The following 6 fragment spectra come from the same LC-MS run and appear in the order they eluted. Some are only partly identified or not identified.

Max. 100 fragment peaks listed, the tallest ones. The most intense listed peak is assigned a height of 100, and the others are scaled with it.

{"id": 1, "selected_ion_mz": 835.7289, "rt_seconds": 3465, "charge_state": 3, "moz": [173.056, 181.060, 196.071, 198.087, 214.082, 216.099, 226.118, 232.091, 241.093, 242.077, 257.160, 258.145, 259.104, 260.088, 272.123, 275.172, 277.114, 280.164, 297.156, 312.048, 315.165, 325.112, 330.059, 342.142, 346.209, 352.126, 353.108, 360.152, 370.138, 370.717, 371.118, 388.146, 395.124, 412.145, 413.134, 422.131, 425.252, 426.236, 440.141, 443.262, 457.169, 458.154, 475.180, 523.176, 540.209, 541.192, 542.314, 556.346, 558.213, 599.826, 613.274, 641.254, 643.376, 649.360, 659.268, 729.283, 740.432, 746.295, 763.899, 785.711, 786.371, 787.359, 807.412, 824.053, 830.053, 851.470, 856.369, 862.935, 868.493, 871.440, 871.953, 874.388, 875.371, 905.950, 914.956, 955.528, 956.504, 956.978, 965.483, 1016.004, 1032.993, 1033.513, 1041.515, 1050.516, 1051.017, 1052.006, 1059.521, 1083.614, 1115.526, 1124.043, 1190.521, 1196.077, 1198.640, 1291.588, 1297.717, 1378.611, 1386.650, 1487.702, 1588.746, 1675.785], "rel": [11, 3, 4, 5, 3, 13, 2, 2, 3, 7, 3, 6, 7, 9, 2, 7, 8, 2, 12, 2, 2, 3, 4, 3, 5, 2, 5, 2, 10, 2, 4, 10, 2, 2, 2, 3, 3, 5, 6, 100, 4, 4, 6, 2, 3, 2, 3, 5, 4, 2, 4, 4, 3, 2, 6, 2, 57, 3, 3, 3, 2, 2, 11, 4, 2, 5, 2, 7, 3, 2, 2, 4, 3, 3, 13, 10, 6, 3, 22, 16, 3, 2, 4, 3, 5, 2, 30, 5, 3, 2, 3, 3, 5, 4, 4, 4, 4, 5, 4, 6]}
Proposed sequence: NGSQSTTSQSNDVDKSQPSIPAQK at M+1
Estimated probability: 0.90
Runners-up: none
Modified residues: none
Calculated monoisotopic mass: 2503.1787 Da
Cleavages seen: 19 of 23
Ion assignments:
275.172: y2
346.209: y3
443.262: y4
556.346: y5
643.376: y6
740.432: y7
370.717: y7²⁺
868.493: y8
955.528: y9
1083.614: y10
542.314: y10²⁺
1198.640: y11
599.826: y11²⁺
1297.717: y12
649.360: y12²⁺
763.899: y14²⁺
807.412: y15²⁺
871.440: y16²⁺
914.956: y17²⁺
965.483: y18²⁺
1016.004: y19²⁺
1059.521: y20²⁺
259.104: b3
1115.526: b22²⁺
257.160: y2-H2O
258.145: y2-NH3
425.252: y4-H2O
426.236: y4-NH3
851.470: y8-NH3
862.935: y16-NH3²⁺
905.950: y17-H2O²⁺
1050.516: y20-H2O²⁺
1051.017: y20-NH3²⁺
241.093: b3-H2O
242.077: b3-NH3
370.138: b4-NH3
457.169: b5-NH3
558.213: b6-NH3
659.268: b7-NH3
746.295: b8-NH3
198.087: internal SQ-H2O
216.099: internal SQ
226.118: internal QP
297.156: internal PAQ
360.152: internal GSQS

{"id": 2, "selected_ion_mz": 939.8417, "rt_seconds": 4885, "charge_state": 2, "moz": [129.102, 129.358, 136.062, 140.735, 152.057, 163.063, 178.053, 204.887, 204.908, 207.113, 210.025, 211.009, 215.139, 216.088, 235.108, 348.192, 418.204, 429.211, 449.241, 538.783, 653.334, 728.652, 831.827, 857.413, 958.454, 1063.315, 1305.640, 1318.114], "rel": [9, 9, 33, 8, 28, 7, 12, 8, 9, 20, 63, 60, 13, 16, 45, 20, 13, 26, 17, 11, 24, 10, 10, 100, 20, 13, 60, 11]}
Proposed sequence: not identified

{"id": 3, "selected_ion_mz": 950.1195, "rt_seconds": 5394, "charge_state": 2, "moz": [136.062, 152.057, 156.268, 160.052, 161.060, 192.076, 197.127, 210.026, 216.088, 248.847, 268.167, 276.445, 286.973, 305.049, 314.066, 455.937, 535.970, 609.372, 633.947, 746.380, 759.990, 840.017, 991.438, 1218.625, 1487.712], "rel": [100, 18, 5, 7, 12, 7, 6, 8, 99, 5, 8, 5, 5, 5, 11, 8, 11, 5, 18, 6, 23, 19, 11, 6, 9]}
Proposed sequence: unidentified

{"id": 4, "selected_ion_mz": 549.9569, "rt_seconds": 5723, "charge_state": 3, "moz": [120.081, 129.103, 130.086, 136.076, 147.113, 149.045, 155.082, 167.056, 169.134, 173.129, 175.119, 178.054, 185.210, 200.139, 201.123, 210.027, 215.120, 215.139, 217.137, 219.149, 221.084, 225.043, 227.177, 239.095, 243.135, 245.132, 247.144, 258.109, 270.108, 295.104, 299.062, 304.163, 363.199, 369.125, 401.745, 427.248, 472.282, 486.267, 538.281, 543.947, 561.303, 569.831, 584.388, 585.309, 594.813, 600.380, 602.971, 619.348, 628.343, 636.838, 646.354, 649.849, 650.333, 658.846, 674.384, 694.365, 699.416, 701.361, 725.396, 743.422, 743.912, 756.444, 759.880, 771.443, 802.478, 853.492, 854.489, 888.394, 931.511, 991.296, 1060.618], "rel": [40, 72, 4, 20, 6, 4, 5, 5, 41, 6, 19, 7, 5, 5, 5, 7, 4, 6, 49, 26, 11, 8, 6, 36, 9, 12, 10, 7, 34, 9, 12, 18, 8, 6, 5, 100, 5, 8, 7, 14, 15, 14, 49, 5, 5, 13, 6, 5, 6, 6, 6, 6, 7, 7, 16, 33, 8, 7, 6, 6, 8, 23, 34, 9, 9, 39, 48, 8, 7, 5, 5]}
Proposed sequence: FVELMEQGNPSLRK
Estimated probability: 0.55
Runners-up: none
Ion assignments:
147.113: y1
600.380: y5
771.443: y7
636.838: y11²⁺
701.361: y12²⁺
247.144: b2
129.103: y1-H2O
130.086: y1-NH3
200.139: y3-NH3²⁺
219.149: a2
543.947: p-H2O³⁺
120.081: F immonium

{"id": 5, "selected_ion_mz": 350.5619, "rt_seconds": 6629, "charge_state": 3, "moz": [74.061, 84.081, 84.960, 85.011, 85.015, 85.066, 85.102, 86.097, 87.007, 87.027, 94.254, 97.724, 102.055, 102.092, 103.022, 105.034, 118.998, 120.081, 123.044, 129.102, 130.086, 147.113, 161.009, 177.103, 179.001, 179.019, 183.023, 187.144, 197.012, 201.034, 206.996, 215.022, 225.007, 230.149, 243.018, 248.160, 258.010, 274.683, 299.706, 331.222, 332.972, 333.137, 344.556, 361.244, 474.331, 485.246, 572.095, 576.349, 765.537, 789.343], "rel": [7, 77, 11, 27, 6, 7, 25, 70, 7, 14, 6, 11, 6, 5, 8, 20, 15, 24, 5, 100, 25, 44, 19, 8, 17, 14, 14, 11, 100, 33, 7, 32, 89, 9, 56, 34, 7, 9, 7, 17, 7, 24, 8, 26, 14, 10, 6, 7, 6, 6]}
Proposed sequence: AKKFTLLTK
Estimated probability: 0.75
Runners-up: none
Ion assignments:
147.113: y1
74.061: y1²⁺
248.160: y2
361.244: y3
474.331: y4
576.349: b5
129.102: y1-H2O
130.086: y1-NH3
230.149: y2-H2O
344.556: p-H2O³⁺
84.081: K-NH3 immonium
86.097: L/I immonium
120.081: F immonium

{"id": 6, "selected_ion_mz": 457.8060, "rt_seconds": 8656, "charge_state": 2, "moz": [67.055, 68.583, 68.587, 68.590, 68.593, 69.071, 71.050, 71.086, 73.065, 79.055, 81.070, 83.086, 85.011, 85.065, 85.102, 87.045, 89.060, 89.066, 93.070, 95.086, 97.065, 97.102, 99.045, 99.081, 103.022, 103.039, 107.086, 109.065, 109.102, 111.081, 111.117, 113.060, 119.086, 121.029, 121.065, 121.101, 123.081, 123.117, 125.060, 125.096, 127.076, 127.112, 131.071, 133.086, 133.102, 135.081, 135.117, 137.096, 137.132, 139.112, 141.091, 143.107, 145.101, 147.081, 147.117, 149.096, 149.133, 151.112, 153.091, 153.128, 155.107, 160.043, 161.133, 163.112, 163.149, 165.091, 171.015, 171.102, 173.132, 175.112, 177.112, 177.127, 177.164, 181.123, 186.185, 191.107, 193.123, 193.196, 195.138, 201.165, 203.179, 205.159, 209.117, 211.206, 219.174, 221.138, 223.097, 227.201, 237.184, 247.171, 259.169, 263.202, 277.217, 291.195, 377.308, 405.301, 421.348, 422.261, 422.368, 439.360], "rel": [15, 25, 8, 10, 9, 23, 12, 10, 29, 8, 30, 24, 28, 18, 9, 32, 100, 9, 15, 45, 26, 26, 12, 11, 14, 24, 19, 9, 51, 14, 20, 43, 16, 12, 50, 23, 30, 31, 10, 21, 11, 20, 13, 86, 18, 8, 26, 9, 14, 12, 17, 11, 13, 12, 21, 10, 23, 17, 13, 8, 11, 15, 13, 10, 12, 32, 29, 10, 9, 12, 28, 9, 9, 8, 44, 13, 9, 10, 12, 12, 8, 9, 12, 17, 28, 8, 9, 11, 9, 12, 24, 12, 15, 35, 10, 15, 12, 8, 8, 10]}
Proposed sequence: AIVKSIGVK
Estimated probability: 0.45
Runners-up: none
Ion assignments: none

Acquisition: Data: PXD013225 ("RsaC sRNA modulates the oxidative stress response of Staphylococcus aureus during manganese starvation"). The analysed material came from Staphylococcus aureus. Conditions of this sample: material: cytoplasmic proteins; method: label-free nanoLC-MS/MS. Digestion was done with trypsin.